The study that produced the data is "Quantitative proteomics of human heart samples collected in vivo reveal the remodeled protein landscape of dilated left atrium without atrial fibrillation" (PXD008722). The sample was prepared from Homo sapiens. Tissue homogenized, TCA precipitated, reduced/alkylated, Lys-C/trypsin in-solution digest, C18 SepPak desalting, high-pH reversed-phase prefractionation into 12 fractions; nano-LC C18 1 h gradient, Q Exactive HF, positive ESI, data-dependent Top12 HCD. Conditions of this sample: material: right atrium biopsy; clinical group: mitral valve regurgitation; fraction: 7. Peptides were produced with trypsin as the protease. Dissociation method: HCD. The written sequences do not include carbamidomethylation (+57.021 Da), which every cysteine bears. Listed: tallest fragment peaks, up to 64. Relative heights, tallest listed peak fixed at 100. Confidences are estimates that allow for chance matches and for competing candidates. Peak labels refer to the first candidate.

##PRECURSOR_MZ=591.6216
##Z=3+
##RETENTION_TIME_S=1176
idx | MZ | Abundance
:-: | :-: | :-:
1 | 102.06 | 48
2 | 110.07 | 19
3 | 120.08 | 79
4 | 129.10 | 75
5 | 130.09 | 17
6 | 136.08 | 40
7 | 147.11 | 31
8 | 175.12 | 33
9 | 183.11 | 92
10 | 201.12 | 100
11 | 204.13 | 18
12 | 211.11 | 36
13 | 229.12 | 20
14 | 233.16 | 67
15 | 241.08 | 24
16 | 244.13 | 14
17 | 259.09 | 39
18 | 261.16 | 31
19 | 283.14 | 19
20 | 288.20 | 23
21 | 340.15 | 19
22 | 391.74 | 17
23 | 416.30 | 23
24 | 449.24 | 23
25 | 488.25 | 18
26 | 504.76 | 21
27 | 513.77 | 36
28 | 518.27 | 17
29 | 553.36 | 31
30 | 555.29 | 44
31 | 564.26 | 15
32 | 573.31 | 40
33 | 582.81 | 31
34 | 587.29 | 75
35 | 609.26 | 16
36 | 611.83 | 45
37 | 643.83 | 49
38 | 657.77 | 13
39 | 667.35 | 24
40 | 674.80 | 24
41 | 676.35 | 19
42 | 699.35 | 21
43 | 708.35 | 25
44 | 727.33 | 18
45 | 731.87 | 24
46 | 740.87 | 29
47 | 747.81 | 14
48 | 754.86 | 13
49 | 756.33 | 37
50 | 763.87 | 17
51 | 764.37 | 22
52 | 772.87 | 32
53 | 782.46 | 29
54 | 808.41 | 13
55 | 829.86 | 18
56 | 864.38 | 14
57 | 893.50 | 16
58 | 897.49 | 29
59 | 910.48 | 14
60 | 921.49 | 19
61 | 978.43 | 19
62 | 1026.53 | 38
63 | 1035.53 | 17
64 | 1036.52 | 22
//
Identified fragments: 175.12 y1 | 288.20 y2 | 416.30 y3 | 553.36 y4 | 782.46 y6 | 391.74 y6 2+ | 897.49 y7 | 1026.53 y8 | 513.77 y8 2+ | 587.29 y9 2+ | 643.83 y10 2+ | 708.35 y11 2+ | 772.87 y12 2+ | 229.12 b2 | 504.76 y8-H2O 2+ | 555.29 y9-CH4SO 2+ | 611.83 y10-CH4SO 2+ | 676.35 y11-CH4SO 2+ | 699.35 y11-H2O 2+ | 740.87 y12-CH4SO 2+ | 763.87 y12-H2O 2+ | 211.11 b2-H2O | 340.15 b3-H2O | 102.06 a1 | 201.12 a2 | 110.07 Imm-H | 764.37 y12-H2O 2+ M+1
Possible identities:
1. EVEELM(+15.99)EDTQHKLR, probability 99%
Mods: oxidation on M6
Formula: C73H121N21O28S
Error: +1.1 ppm
Bond coverage: 11 of 13
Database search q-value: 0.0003
Measured neutral mass: 1771.843 Da
Residues whose order the peaks leave open: E1-V2, T9-Q10